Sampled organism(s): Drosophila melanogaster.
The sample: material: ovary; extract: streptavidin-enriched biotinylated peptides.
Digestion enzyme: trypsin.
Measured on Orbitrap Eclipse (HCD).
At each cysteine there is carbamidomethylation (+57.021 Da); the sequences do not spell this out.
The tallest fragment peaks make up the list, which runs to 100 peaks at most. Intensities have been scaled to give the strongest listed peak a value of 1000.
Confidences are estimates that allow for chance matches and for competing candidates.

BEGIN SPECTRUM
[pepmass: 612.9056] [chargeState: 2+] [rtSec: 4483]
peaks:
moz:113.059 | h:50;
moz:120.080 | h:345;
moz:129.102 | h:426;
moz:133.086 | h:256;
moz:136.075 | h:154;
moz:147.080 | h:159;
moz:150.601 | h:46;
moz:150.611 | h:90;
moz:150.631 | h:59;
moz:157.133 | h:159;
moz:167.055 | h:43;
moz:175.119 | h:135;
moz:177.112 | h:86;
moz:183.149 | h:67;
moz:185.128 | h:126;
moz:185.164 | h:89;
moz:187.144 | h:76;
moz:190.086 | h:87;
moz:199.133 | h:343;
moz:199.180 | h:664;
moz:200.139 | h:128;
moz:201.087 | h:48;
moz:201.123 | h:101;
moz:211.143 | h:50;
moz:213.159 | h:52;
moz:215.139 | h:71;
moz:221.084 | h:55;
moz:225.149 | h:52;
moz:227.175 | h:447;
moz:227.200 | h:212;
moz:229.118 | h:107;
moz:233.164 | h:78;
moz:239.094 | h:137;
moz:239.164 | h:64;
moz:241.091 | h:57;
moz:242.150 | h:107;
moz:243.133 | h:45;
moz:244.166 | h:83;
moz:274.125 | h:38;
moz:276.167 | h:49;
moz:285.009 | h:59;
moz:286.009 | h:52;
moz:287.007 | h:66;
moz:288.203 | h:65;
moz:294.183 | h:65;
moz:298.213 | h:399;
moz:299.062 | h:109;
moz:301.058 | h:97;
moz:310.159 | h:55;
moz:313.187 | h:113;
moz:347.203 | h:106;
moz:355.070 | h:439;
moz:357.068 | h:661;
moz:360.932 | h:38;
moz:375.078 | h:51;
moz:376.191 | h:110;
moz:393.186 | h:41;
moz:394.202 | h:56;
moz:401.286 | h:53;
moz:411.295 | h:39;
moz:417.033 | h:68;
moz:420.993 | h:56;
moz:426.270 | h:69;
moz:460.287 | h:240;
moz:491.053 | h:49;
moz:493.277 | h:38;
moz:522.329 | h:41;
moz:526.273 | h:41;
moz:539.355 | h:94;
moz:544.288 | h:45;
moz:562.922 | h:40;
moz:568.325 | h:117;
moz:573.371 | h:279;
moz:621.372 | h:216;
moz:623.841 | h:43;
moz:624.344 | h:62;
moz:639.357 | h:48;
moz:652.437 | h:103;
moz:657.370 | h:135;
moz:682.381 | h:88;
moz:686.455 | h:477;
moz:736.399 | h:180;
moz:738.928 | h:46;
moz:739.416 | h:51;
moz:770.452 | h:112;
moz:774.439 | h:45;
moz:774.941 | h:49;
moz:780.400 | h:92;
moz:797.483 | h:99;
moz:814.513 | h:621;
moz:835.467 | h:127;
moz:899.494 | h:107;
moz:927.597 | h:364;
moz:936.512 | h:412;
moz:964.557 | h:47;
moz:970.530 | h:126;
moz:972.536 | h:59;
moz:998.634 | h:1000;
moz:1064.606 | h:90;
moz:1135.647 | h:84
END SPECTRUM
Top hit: LIALQLLLATR
Estimated confidence: 99%
Modified residues: none
Molecular formula: C57H105N15O14
Monoisotopic mass: 1223.7965 Da
Order not fixed by the main ion series: none
Fragment assignments:
* 175.119 = y1
* 276.167 = y2
* 347.203 = y3
* 460.287 = y4
* 573.371 = y5
* 686.455 = y6
* 814.513 = y7
* 927.597 = y8
* 998.634 = y9
* 227.175 = b2
* 298.213 = b3
* 411.295 = b4
* 539.355 = b5
* 652.437 = b6
* 797.483 = y7-NH3
* 522.329 = b5-NH3
* 199.180 = a2
* 313.187 = internal ALQ
* 426.270 = internal IALQ
Probably co-isolated: KWQTLIEAIVEAKTVDGYLLR, 4+, precursor 612.35. Ions: y2 288.203, y3 401.286, b4 544.288, y5 621.372, b5 657.370, y6 736.399, b6 770.452, y7 835.467, b7 899.494, y8 936.512, b8 970.530, y9 1064.606, y10 1135.647